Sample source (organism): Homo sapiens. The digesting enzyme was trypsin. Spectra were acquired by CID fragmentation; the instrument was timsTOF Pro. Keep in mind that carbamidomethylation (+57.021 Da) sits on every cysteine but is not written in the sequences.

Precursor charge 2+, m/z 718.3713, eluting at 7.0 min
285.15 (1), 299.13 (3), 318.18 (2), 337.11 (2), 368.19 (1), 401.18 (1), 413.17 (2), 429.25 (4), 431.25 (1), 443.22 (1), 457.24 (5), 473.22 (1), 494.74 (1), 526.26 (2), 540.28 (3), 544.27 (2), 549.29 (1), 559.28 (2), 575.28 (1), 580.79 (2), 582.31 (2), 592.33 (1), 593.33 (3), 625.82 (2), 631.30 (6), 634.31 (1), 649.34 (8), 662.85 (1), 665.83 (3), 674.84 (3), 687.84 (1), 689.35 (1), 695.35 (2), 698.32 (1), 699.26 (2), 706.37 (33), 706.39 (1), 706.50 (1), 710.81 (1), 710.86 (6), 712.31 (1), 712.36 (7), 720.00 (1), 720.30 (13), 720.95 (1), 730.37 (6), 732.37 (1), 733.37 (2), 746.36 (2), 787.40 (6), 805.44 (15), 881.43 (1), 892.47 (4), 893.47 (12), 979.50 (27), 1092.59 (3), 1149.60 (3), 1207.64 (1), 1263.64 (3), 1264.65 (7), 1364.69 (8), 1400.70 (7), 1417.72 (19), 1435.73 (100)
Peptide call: ATGGGLSSVGGGSSTIK (confident, 99%)
Error: -2.4 ppm
Explained intensity: 65%
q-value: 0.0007
From protein: Keratin, type II cytoskeletal 6B (KRT6B, P04259)
Residues: 534-550
Species: Homo sapiens
Order not shown by the fragments: G12-K17
Fragment ions: 592.33 is y6+; 649.34 is y7+ +G; 706.37 is y8+ +G; 805.44 is y9+ +V; 892.47 is y10+ +S; 979.50 is y11+ +S; 1092.59 is y12+ +L; 1149.60 is y13+ +G; 1263.64 is y15+ +GG; 1364.69 is y16+ +T; 457.24 is b6+; 544.27 is b7+ +S; 631.30 is b8+ +S; 730.37 is b9+ +V; 787.40 is b10+ +G; 431.25 is y4-NH3+; 689.35 is y8-NH3+; 526.26 is b7-H2O+; 712.36 is b9-H2O+; 1435.73 is p+; 285.15 is internal GGGL